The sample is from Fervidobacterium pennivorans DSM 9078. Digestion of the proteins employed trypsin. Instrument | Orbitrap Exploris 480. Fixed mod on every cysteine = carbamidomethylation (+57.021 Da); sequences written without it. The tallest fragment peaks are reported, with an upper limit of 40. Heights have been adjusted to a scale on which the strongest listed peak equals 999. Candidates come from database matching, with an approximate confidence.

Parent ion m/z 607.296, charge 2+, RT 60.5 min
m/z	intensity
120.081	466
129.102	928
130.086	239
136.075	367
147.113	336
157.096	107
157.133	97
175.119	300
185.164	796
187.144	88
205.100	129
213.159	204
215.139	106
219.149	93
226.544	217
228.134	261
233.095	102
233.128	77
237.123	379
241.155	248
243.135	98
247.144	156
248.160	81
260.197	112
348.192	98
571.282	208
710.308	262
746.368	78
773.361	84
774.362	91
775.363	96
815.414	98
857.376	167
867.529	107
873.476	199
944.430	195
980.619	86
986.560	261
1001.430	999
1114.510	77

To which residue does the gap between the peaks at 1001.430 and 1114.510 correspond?
The step is 113.080; leucine or isoleucine (L/I) has residue mass 113.084 and matches it.

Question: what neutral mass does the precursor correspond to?
Multiplying (m/z − 1.00728) by 2 gives a neutral mass of 1212.577 Da.

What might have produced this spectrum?
- VIGSFGFSEDR | 0.99

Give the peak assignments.
| m/z | ion |
|---|---|
| 120.08 | F immonium |
| 175.12 | y1 |
| 185.16 | a2 |
| 213.16 | b2 |
| 710.31 | y6 |
| 857.38 | y7 |
| 1001.43 | y9 |
| 1114.51 | y10 |

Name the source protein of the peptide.
Diguanylate cyclase (GGDEF) domain-containing protein (Ferpe_0420, H9UAL7), residues 106 to 116.

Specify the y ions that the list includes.
y1, y6, y7, y9 and y10.

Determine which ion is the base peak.
That's y9 at m/z 1001.430, in other words the last 9 residues (GSFGFSEDR), charge 1+.